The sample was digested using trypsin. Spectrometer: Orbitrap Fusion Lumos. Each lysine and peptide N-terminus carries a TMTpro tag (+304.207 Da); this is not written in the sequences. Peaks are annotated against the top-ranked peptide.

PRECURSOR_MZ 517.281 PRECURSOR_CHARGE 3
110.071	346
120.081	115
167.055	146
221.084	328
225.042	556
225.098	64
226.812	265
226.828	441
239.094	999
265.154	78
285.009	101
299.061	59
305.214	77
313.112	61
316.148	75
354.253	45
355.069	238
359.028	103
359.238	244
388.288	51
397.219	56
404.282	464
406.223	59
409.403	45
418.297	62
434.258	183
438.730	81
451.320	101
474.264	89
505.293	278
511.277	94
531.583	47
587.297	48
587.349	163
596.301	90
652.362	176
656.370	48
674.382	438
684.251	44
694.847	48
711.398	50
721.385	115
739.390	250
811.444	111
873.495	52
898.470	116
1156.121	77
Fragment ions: [(359.238, "y3 +LAR"), (474.264, "y4 +D"), (587.349, "y5 +L"), (674.382, "y6 +S"), (811.444, "y7 +H"), (406.223, "y7²⁺"), (898.470, "y8 +S"), (434.258, "b1 +E"), (505.293, "b2 +A"), (652.362, "b3 +F"), (739.390, "b4 +S"), (438.730, "b5²⁺ +H"), (596.301, "b8²⁺ +SLD"), (656.370, "y6-H2O"), (397.219, "y7-H2O²⁺"), (721.385, "b4-H2O"), (587.297, "b8-H2O²⁺"), (711.398, "a4"), (511.277, "prec-H2O³⁺"), (316.148, "internal SLD"), (110.071, "immonium H"), (120.081, "immonium F"), (305.214, "whole tag")]
Candidates:
#1 EAFSHSLDLAR (99%)
Matched intensity: 42% | Backbone bonds with an ion: 8 of 10 | Precursor neutral mass: 1548.821 Da | Residues the ladder does not order: L9-R11